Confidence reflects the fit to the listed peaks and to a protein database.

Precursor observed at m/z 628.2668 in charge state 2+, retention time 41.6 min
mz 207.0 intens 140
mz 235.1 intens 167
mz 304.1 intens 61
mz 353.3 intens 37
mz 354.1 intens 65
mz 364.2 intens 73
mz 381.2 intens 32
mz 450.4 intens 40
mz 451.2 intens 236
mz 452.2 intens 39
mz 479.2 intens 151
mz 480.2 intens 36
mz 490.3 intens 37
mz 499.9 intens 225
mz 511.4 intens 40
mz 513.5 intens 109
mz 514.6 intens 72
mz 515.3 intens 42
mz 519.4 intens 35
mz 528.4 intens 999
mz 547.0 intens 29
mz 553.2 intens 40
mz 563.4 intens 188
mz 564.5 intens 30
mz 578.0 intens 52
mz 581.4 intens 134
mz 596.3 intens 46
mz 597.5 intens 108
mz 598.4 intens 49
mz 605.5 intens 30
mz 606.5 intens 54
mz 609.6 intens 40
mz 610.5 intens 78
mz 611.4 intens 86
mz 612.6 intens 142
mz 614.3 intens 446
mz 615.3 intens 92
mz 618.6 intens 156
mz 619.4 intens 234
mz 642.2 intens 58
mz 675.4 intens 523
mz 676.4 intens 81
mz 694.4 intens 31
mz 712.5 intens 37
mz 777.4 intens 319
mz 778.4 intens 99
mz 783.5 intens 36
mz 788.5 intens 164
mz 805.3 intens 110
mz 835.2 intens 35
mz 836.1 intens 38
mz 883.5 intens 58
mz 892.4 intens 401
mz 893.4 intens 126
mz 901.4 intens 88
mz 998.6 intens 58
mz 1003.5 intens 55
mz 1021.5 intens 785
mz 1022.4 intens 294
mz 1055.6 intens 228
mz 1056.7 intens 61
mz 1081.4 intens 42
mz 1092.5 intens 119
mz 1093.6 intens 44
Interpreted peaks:
304.1 → y2
451.2 → y3
614.3 → y4
777.4 → y5
892.4 → y6
1021.5 → y7
511.4 → y7++
1092.5 → y8
235.1 → b2
364.2 → b3
479.2 → b4
642.2 → b5
805.3 → b6
1081.4 → b8
596.3 → y4-H2O
1003.5 → y7-H2O
207.0 → a2
619.4 → p-H2O++
452.2 → y3 iso1
480.2 → b4 iso1
615.3 → y4 iso1
778.4 → y5 iso1
893.4 → y6 iso1
1022.4 → y7 iso1
1093.6 → y8 iso1
Candidates, best first: {"YAEDYYFER": 0.99}
Chemical formula: C59H74N12O19 | Theoretical neutral mass: 1254.5193 Da | Mass error: -0.2 ppm | Matched intensity: 49% | Bond coverage: 8 of 8 | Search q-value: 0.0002

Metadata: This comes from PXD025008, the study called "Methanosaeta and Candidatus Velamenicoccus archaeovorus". Digestion of the proteins employed trypsin. The fragmentation method was CID, and the measurements were made on LTQ Orbitrap Velos. MS2 resolution: low (0.5 m/z tolerance).